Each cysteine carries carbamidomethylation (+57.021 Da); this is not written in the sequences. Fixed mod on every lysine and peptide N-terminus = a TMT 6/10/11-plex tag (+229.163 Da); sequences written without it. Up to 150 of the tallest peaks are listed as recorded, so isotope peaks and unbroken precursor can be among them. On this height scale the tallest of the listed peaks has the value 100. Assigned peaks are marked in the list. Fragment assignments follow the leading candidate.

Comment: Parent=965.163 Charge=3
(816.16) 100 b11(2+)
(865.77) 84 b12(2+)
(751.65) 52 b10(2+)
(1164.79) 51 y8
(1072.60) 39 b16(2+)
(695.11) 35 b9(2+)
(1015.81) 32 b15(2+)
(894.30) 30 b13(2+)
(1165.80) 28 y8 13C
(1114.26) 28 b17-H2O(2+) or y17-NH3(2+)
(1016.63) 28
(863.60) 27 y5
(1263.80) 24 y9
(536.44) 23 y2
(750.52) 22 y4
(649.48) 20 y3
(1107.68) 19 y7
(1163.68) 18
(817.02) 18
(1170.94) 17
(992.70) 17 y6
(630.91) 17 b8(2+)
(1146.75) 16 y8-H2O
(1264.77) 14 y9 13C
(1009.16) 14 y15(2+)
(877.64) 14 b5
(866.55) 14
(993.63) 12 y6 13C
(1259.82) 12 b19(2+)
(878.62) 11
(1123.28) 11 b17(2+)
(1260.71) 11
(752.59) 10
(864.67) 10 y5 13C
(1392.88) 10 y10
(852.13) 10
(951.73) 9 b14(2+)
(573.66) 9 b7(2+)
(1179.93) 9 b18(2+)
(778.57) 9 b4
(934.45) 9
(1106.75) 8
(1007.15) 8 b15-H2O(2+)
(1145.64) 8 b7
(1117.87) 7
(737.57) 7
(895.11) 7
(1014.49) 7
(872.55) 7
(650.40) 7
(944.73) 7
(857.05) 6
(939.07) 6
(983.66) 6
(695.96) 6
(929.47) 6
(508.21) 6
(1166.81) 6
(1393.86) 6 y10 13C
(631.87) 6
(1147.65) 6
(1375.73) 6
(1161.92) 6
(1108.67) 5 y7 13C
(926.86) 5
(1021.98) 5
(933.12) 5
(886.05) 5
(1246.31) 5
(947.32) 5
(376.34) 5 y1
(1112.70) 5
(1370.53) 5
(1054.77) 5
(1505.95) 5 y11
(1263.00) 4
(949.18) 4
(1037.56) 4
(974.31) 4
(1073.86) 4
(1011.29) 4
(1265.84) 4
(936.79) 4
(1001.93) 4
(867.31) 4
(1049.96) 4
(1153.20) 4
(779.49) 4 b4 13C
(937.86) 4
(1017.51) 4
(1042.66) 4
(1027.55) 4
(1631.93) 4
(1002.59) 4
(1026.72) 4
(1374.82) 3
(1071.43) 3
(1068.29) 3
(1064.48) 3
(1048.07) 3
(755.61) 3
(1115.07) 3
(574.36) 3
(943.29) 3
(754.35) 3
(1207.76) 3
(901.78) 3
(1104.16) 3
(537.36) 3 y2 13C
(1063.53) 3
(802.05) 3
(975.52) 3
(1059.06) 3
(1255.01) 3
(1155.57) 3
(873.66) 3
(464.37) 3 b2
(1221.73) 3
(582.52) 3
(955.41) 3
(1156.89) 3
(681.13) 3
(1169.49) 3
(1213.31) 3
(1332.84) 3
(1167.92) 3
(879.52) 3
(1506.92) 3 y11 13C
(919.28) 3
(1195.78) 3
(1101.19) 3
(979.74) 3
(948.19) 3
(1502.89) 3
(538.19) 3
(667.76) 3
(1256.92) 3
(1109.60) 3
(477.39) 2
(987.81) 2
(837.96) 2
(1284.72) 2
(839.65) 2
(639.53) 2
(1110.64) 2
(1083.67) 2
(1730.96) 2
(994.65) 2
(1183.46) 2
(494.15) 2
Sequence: AYWQVHMDQLEVGN[Deamidated]ELTLCK
Confidence in the match: 90%
Elemental formula: C123[13C]8H203N29[15N]2O38S2
Bond coverage: 16 of 19
Measured neutral mass: 2892.467 Da

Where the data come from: Derived from Mus musculus. Conditions of this sample: strain: RAW 264.7; material: macrophage cells; extract: streptavidin enrichment of probe-crosslinked proteins. The proteins were cleaved with trypsin. Peptides were fragmented with CID. MS2 resolution: low (0.5 m/z tolerance).